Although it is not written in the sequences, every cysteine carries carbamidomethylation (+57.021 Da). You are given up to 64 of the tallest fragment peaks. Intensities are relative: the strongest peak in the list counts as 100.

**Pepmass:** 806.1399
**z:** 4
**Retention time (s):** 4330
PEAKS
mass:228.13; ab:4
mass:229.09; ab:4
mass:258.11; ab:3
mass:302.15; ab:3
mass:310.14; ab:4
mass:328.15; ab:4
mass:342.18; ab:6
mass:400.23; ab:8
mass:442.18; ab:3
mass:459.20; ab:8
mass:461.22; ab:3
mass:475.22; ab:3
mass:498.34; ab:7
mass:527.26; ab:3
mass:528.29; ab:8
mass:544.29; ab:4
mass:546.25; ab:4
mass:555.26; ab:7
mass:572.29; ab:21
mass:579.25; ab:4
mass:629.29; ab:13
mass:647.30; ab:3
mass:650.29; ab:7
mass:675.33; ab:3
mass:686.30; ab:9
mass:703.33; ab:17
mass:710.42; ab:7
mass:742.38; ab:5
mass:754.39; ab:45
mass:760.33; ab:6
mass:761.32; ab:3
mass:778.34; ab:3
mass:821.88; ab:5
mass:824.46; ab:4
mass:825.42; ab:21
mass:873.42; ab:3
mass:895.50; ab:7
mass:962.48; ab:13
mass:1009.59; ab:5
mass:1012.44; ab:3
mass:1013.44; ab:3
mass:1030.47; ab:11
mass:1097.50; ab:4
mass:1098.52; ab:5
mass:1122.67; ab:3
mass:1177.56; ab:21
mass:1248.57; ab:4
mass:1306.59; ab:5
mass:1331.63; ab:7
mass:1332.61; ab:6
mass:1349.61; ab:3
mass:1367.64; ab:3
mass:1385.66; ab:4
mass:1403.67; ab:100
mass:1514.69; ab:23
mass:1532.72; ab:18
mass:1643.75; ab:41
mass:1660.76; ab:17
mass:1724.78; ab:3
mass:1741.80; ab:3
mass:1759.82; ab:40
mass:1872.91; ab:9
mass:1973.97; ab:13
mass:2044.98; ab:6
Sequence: MVNNIMPTEFATLVQEPEGGTHAPEGAPQR, probability 0.99
Modified residues: none
Mass error: +0.7 ppm
Explained intensity: 84%
Bonds covered: 18 of 29
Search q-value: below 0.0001
Taxon: Sordaria macrospora
Measured neutral mass: 3220.530 Da
Matched peaks: 400.23 y3 | 528.29 y5 | 754.39 y7 | 825.42 y8 | 962.48 y9 | 1306.59 y13 | 1403.67 y14 | 1532.72 y15 | 1660.76 y16 | 1759.82 y17 | 1872.91 y18 | 1973.97 y19 | 459.20 b4 | 572.29 b5 | 703.33 b6 | 1030.47 b9 | 1177.56 b10 | 1248.57 b11 | 1349.61 b12 | 2044.98 b18 | 1385.66 y14-H2O | 1514.69 y15-H2O | 1643.75 y16-NH3 | 821.88 y16-H2O++ | 1741.80 y17-H2O | 442.18 b4-NH3 | 555.26 b5-NH3 | 686.30 b6-NH3 | 1012.44 b9-H2O | 1013.44 b9-NH3 | 1331.63 b12-H2O | 1332.61 b12-NH3 | 1367.64 b26-NH3++ | 544.29 a5 | 228.13 int. NI | 229.09 int. NN | 258.11 int. QE | 310.14 int. PTE-H2O | 328.15 int. PTE | 342.18 int. NNI | 475.22 int. PTEF | 546.25 int. PTEFA | 579.25 int. PEGGTH

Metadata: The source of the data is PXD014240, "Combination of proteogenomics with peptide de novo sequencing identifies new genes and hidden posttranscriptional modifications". Sample organism: Sordaria macrospora. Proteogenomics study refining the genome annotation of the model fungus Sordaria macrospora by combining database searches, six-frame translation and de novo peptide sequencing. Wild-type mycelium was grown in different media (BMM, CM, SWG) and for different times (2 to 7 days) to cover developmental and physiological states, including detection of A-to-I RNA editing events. Sample details: strain: R19027 (wild type); genotype: wild type; genome: PRJNA391581; material: mycelium; time: 7 days; medium: BMM liquid medium; method: trypsin digestion, pH 8. Protein cleavage by trypsin.